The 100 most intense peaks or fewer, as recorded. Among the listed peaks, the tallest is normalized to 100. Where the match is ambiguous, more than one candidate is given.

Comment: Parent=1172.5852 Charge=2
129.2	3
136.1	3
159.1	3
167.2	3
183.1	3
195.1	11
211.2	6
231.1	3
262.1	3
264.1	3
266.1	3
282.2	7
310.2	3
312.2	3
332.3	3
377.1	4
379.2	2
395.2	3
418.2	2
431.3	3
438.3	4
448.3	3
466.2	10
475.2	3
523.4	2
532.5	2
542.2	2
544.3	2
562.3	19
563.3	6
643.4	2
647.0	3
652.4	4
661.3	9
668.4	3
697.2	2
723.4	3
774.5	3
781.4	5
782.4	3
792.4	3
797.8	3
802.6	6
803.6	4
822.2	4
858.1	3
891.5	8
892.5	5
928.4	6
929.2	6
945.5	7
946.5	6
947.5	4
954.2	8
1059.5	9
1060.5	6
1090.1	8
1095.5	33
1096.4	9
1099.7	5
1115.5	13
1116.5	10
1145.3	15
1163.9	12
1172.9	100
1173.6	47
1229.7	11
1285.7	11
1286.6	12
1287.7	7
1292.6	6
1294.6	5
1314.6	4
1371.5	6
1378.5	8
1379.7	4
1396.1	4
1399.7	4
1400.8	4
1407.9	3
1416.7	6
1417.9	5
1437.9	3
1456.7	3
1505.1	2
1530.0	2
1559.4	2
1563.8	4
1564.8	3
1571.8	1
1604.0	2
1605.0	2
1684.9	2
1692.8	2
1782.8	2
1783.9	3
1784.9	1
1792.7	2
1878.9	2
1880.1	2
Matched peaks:
262.1,y2+ +DK
418.2,y4+ +GV
475.2,y5+ +G
562.3,y6+ +S
661.3,y7+ +V
774.5,y8+ +L
945.5,y10+ +GN
1115.5,y12+ +GL
1285.7,y14+ +GL
1416.7,y15+ +M
1563.8,y16+ +F
1692.8,y17+ +E
1878.9,y19+ +GE
195.1,b2+ +GH
282.2,b3+ +S
395.2,b4+ +L
466.2,b5+ +A
523.4,b6+ +G
652.4,b7+ +E
781.4,b8+ +E
928.4,b9+ +F
1059.5,b10+ +M
1116.5,b11+ +G
1229.7,b12+ +L
1286.6,b13+ +G
1399.7,b14+ +L
1456.7,b15+ +G
1782.8,b18+ +NLV
1099.7,b23++
129.2,y1-H2O+
544.3,y6-H2O+
264.1,b3-H2O+
377.1,b4-H2O+
448.3,b5-H2O+
167.2,a2+
438.3,a5+
1163.9,precursor-H2O++
563.3,y6+ 13C
1060.5,b10+ 13C
1287.7,b13+ 13C
1400.8,b14+ 13C
1417.9,y15+ 13C
1564.8,y16+ 13C
Leading candidate: GHSLAGEEFMGLGLGNLVSGGVDK
Chance of being right: 99%
Calculated monoisotopic mass: 2343.1529 Da
Intensity explained: 39%
From protein: Brefeldin A-inhibited guanine nucleotide-exchange protein 2 (Arfgef2, A2A5R2)
Taxon: Mus musculus
Order taken from the database: G1-H2, G21-V22

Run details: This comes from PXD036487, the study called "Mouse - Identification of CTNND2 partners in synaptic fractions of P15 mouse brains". The specimen is from Mus musculus. The study seeks binding partners of the synaptic protein CTNND2 (delta-catenin) in developing synapses. Synaptic membrane fractions from postnatal day 15 mouse brains were immunoprecipitated with an anti-CTNND2 antibody or control rabbit IgG, and the bound proteins were identified by LC-MS/MS. The sample: strain: Swiss; material: brain synaptic membrane fraction; time: postnatal day 15. The peptides result from digestion with trypsin. Acquisition details: instrument Orbitrap Fusion, fragmentation HCD. Fragment m/z values are accurate only to about 0.5.